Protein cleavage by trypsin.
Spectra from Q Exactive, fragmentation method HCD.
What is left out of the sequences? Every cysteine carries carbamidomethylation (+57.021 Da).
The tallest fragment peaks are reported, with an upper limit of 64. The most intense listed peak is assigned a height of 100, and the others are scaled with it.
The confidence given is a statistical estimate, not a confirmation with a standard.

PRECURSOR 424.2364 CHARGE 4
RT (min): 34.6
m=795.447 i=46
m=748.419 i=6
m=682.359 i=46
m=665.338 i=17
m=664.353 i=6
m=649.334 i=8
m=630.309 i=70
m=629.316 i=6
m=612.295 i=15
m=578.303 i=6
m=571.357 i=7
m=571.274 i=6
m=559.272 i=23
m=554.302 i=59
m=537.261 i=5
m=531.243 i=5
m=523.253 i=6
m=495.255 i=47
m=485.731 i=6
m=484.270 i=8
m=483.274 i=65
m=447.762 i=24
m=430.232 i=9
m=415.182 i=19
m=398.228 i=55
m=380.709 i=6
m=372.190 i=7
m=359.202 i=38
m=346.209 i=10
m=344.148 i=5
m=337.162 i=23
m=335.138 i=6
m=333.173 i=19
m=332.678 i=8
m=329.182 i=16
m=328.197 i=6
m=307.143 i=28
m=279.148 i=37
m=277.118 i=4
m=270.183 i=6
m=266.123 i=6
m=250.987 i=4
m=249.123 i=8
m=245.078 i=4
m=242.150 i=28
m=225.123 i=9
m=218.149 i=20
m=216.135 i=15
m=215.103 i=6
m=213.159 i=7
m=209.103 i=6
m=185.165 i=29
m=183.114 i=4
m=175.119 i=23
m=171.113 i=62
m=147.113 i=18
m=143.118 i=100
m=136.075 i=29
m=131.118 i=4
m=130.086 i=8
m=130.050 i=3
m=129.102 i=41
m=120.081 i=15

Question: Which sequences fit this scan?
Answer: SKVDEAVAVLQAHQAK (firm)

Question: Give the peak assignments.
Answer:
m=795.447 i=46 y7
m=748.419 i=6 none
m=682.359 i=46 y6
m=665.338 i=17 y6-NH3
m=664.353 i=6 none
m=649.334 i=8 none
m=630.309 i=70 b6
m=629.316 i=6 none
m=612.295 i=15 b6-H2O
m=578.303 i=6 none
m=571.357 i=7 none
m=571.274 i=6 none
m=559.272 i=23 b5
m=554.302 i=59 y5
m=537.261 i=5 none
m=531.243 i=5 none
m=523.253 i=6 none
m=495.255 i=47 none
m=485.731 i=6 none
m=484.270 i=8 none
m=483.274 i=65 y4
m=447.762 i=24 y8++
m=430.232 i=9 b4
m=415.182 i=19 internal-VDEA
m=398.228 i=55 y7++
m=380.709 i=6 none
m=372.190 i=7 none
m=359.202 i=38 none
m=346.209 i=10 y3
m=344.148 i=5 internal-VDE
m=337.162 i=23 internal-QAH
m=335.138 i=6 none
m=333.173 i=19 y6-NH3++
m=332.678 i=8 none
m=329.182 i=16 y3-NH3
m=328.197 i=6 y3-H2O
m=307.143 i=28 b6-NH3++
m=279.148 i=37 none
m=277.118 i=4 none
m=270.183 i=6 internal-VAV
m=266.123 i=6 internal-HQ
m=250.987 i=4 none
m=249.123 i=8 none
m=245.078 i=4 internal-DE
m=242.150 i=28 internal-LQ
m=225.123 i=9 none
m=218.149 i=20 y2
m=216.135 i=15 b2
m=215.103 i=6 internal-VD
m=213.159 i=7 internal-VL
m=209.103 i=6 internal-AH
m=185.165 i=29 internal-VL-CO
m=183.114 i=4 none
m=175.119 i=23 none
m=171.113 i=62 internal-AV
m=147.113 i=18 y1
m=143.118 i=100 internal-AV-CO
m=136.075 i=29 none
m=131.118 i=4 none
m=130.086 i=8 y1-NH3
m=130.050 i=3 none
m=129.102 i=41 y1-H2O
m=120.081 i=15 none

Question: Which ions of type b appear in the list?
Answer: b2, b4, b5 and b6.

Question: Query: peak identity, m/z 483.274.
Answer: m/z 483.274 is identified as y4, representing the last 4 residues (HQAK), charge 1+.

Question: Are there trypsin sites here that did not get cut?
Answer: 1, on the C-terminal side of K2.